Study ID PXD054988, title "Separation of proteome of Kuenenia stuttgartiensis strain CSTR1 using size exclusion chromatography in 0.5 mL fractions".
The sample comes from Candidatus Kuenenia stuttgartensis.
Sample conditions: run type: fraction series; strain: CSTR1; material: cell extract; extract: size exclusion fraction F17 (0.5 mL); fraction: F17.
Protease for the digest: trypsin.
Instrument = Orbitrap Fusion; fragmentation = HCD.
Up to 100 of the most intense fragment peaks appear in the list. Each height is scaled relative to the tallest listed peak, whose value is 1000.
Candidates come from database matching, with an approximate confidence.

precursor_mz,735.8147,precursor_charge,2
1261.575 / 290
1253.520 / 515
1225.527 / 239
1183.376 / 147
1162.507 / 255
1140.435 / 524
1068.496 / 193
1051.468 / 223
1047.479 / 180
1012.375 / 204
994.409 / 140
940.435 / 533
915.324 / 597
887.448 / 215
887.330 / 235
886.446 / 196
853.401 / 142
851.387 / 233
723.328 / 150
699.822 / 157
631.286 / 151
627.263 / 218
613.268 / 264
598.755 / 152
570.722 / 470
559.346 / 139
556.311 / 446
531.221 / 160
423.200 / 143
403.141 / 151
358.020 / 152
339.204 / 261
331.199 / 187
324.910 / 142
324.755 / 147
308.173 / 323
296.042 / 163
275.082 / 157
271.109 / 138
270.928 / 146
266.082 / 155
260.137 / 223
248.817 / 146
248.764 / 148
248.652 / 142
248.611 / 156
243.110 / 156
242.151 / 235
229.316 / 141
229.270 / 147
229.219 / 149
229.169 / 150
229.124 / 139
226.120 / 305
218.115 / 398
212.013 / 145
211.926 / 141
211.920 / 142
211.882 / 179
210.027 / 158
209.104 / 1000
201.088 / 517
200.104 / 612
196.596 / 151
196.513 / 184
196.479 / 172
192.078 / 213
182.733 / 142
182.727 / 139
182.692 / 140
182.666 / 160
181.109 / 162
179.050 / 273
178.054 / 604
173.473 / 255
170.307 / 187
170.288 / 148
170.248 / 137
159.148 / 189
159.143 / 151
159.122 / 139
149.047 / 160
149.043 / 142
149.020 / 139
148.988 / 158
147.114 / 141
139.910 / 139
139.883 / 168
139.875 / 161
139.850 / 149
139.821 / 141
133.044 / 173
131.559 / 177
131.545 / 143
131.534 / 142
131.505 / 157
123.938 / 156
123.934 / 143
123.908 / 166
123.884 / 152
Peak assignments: 218.115 y(2) +QA, 331.199 y(3) +I, 556.311 y(5) +PQ, 853.401 y(7) +C(+57.02)H, 940.435 y(8) +S, 1068.496 y(9) +Q, 243.110 b(4), 403.141 b(5) +C(+57.02), 915.324 b(9), 1012.375 b(10) +P, 1140.435 b(11) +Q, 570.722 b(11) 2+, 1253.520 b(12) +I, 627.263 b(12) 2+, 200.104 y(2)-H2O, 201.088 y(2)-NH3, 1051.468 y(9)-NH3, 887.330 a(9), 1225.527 a(12), 275.082 internal GGC(+57.02), 339.204 internal PQI, 133.044 immonium C(cam)
Proposed peptide: AGGGC(+57.02)QSC(+57.02)HPQIQA
Conf.: 99%
Chemical formula: C57H91N21O21S2; Bonds covered: 8 of 13; Source protein: Nitrogen fixation protein NifU (nifU, Q1Q2D7); Location: 167-180; Organism: Kuenenia stuttgartiensis; Order not shown by the fragments: A1-G4, C8-H9, Q13-A14